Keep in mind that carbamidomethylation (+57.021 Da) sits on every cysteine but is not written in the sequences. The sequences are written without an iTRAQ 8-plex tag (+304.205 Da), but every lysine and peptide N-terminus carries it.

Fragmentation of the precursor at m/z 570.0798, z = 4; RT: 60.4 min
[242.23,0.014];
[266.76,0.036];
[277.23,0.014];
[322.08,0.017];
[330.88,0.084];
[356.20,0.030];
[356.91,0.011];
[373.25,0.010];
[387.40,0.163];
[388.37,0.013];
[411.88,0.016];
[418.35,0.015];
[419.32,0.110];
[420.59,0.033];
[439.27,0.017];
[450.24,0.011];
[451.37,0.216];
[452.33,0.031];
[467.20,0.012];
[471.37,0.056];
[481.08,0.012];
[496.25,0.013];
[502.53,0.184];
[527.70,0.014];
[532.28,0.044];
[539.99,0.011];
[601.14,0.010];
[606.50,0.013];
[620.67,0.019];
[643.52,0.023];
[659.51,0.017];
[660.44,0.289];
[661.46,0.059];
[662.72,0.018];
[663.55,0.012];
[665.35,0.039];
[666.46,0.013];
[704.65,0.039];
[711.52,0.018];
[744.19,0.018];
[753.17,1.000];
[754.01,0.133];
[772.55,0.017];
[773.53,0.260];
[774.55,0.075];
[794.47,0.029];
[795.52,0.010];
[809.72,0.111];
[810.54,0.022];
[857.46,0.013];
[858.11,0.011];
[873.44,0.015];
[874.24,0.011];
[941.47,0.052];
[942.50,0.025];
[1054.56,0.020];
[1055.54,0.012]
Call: NLQIPPEDLIEM(+15.99)LK
Probability: 0.99
Error: -0.5 ppm; Bond coverage: 7 of 13; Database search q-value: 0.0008; Protein: Secretogranin-2 (Scg2, P10362); Location: 359-372
Peaks accounted for:
[242.23,0.014] <?>;
[266.76,0.036] <b2^2>;
[277.23,0.014] <?>;
[322.08,0.017] <?>;
[330.88,0.084] <b3^2>;
[356.20,0.030] <y3^2>;
[356.91,0.011] <?>;
[373.25,0.010] <?>;
[387.40,0.163] <b4^2>;
[388.37,0.013] <?>;
[411.88,0.016] <?>;
[418.35,0.015] <?>;
[419.32,0.110] <b1>;
[420.59,0.033] <?>;
[439.27,0.017] <?>;
[450.24,0.011] <?>;
[451.37,0.216] <y1>;
[452.33,0.031] <y1 13C>;
[467.20,0.012] <?>;
[471.37,0.056] <?>;
[481.08,0.012] <?>;
[496.25,0.013] <?>;
[502.53,0.184] <?>;
[527.70,0.014] <?>;
[532.28,0.044] <b2>;
[539.99,0.011] <?>;
[601.14,0.010] <?>;
[606.50,0.013] <?>;
[620.67,0.019] <?>;
[643.52,0.023] <b3-NH3>;
[659.51,0.017] <?>;
[660.44,0.289] <b3>;
[661.46,0.059] <b3 13C>;
[662.72,0.018] <?>;
[663.55,0.012] <?>;
[665.35,0.039] <?>;
[666.46,0.013] <?>;
[704.65,0.039] <y9^2>;
[711.52,0.018] <?>;
[744.19,0.018] <?>;
[753.17,1.000] <y10^2>;
[754.01,0.133] <?>;
[772.55,0.017] <?>;
[773.53,0.260] <b4>;
[774.55,0.075] <b4 13C>;
[794.47,0.029] <?>;
[795.52,0.010] <?>;
[809.72,0.111] <y11^2>;
[810.54,0.022] <?>;
[857.46,0.013] <?>;
[858.11,0.011] <?>;
[873.44,0.015] <?>;
[874.24,0.011] <?>;
[941.47,0.052] <?>;
[942.50,0.025] <?>;
[1054.56,0.020] <?>;
[1055.54,0.012] <?>

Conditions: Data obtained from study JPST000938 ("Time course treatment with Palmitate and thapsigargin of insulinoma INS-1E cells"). Taxon: Rattus rattus. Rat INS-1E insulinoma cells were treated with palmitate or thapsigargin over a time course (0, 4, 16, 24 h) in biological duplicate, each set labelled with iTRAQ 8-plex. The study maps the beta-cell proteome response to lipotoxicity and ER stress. The sample: material: INS-1E insulinoma cells; strain: INS-1E. The enzyme used for digestion was trypsin. Setup: LTQ Orbitrap Velos, CID. Fragment tolerance: 0.5 m/z.